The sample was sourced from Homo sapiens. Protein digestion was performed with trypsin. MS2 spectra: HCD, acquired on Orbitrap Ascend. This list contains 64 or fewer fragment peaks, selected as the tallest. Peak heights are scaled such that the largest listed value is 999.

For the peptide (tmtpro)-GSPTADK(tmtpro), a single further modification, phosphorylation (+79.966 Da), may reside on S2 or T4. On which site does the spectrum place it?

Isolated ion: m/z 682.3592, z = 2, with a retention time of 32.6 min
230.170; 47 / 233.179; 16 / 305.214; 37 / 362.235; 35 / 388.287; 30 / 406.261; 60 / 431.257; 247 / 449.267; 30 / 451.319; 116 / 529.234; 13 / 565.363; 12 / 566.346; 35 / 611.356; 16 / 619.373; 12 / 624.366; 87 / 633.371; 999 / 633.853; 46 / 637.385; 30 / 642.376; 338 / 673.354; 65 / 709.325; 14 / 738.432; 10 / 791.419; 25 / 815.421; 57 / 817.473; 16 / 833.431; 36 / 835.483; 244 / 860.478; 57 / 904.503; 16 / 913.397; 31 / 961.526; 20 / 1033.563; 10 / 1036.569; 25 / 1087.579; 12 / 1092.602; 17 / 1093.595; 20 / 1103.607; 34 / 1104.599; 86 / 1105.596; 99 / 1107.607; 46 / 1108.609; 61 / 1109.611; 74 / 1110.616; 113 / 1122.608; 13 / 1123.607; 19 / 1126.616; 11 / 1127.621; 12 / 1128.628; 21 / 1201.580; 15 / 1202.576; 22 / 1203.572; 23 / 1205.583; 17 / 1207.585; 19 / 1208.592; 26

A modification at S2 accounts for b2 at 529.234, y4 at 738.432 and y5 at 835.483, whereas one at T4 does not. The peptide is (tmtpro)-GS(ph)PTADK(tmtpro); the site is S2.

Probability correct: 99%
Annotation:
* 451.319 = y1
* 566.346 = y2
* 637.385 = y3
* 738.432 = y4
* 835.483 = y5
* 362.235 = b1
* 529.234 = b2
* 913.397 = b6
* 619.373 = y3-H2O
* 817.473 = y5-H2O
* 904.503 = y6-H3PO4
* 431.257 = b2-H3PO4
* 709.325 = b4-H2O
* 815.421 = b6-H3PO4
* 633.371 = p-H3PO4^2
* 673.354 = p-H2O^2
* 305.214 = cleaved tag